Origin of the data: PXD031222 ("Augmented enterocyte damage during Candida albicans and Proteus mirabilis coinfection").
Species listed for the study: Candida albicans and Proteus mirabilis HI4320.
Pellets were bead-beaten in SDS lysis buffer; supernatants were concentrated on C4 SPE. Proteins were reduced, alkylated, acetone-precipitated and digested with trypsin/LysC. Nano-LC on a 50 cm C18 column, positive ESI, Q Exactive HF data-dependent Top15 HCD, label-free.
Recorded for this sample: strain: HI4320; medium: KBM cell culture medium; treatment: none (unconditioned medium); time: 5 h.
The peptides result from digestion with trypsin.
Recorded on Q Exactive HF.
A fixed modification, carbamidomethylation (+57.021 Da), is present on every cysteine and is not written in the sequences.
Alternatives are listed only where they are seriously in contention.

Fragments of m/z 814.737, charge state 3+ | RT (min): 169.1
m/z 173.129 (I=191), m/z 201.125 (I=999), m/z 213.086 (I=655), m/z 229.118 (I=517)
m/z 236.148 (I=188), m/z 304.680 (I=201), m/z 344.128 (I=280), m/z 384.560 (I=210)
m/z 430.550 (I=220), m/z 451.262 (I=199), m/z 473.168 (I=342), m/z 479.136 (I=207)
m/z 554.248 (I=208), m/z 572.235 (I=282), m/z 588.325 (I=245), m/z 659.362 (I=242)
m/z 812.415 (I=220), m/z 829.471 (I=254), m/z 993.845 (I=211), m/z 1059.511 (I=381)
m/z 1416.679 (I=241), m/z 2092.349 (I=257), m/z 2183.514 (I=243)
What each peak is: 201.13 -> a2, 213.09 -> int PD, 229.12 -> b2, 344.13 -> int PDM, 451.26 -> y3, 473.17 -> int PDME, 572.24 -> int PDMEV, 588.33 -> y4, 659.36 -> y5, 829.47 -> y7, 1059.51 -> y9, 1416.68 -> y13
Proposed sequence: DLLPDMEVIGSNVDDAVAHYLR
How sure: 90%
Runners-up: none close
Modified residues: none | Formula: C106H168N28O36S | Calculated monoisotopic mass: 2441.1897 Da | Bond coverage: 7 of 21 | From protein: Haloacid dehalogenase-like hydrolase (PMI3347, B4F1Y8) | Measured neutral mass: 2441.189 Da | Order taken from the database: D1-L2, L3-I9, G10-V13, A16-V17, Y20-R22